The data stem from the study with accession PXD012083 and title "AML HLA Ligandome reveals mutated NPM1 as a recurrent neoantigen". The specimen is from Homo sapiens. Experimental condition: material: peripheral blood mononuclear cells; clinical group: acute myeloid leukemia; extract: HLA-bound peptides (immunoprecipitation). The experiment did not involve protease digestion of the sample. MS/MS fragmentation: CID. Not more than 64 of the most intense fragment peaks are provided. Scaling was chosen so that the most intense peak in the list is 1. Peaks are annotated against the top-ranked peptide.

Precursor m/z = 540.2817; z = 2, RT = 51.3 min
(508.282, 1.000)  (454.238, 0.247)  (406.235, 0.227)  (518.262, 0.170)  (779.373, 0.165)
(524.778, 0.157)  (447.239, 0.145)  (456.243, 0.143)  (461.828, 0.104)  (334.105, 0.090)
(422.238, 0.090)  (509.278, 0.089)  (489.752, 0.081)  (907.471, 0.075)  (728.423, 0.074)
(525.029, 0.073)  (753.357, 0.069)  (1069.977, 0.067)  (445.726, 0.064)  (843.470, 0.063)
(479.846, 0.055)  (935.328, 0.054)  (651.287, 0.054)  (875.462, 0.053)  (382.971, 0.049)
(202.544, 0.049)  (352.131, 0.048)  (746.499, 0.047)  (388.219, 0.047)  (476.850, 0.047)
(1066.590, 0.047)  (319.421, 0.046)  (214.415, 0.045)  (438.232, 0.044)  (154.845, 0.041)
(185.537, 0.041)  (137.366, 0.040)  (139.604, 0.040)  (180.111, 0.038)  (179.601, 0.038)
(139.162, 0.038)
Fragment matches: 352.131 [y2+], 651.287 [y5+], 779.373 [y6+], 907.471 [y7+], 454.238 [y7++], 489.752 [y8++], 728.423 [b7+], 875.462 [b8+], 438.232 [b8++], 843.470 [y7-CH4SO+], 422.238 [y7-CH4SO++], 445.726 [y7-NH3++], 508.282 [parent-CH4SO++], 334.105 [int. GEM(+15.99)]
Peptide matches:
#1 TAKKLGEM(+15.99)W: 99%
Elemental formula: C48H78N12O14S
Calculated monoisotopic mass: 1078.5481 Da
Precursor mass error: +0.7 ppm
Bond coverage: 6 of 8
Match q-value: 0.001
Source protein: High mobility group protein B2 (HMGB2, P26583)
Residues: 125-133
Taxon: Homo sapiens
Neutral mass: 1078.549 Da